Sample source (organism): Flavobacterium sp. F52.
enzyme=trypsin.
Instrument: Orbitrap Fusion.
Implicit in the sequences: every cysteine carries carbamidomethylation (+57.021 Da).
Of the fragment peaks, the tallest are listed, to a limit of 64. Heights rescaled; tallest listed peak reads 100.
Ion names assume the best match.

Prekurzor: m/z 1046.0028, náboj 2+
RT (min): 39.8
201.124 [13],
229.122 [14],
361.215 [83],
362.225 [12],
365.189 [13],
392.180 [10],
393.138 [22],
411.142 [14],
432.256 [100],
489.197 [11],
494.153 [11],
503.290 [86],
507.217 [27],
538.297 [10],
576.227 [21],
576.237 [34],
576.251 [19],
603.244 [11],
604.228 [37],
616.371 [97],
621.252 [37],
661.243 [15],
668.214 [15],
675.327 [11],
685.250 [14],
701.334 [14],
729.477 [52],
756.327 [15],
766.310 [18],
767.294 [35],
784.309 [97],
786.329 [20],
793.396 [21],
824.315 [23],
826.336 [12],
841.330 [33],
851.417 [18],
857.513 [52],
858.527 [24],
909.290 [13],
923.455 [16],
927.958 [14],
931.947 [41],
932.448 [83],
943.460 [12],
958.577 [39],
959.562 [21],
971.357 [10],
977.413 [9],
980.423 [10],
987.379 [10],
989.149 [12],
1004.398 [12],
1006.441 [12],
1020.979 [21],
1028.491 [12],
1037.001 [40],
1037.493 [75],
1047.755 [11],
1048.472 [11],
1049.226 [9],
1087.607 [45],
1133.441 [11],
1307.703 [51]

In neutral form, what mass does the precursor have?
With 1.00728 as the proton mass, (m/z − 1.00728) × 2 = 2089.991 Da.

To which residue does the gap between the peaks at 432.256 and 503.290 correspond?
The difference is 71.034, which corresponds to alanine (A), residue mass 71.037.

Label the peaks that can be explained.
y4	432.256
y6	616.371
b6	784.309
y5	503.290
y16^2+i	932.448
y3	361.215
prec-17^2	1037.493
y8	857.513
y12	1307.703
y10	1087.607
y16^2	931.947
prec-18^2	1037.001
y9	958.577
b5	621.252
b5-17	604.228
b6-17	767.294
b7	841.330
b4	507.217
b7-17	824.315
YDN internal	393.138
b6-18	766.310
b2	229.122
a2	201.124
b8	1004.398
b4-18	489.197
b5-18	603.244
b9	1133.441
b8-17	987.379
b3	392.180

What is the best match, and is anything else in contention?
EVYDNYGYETQILAASVR
Certainty: confident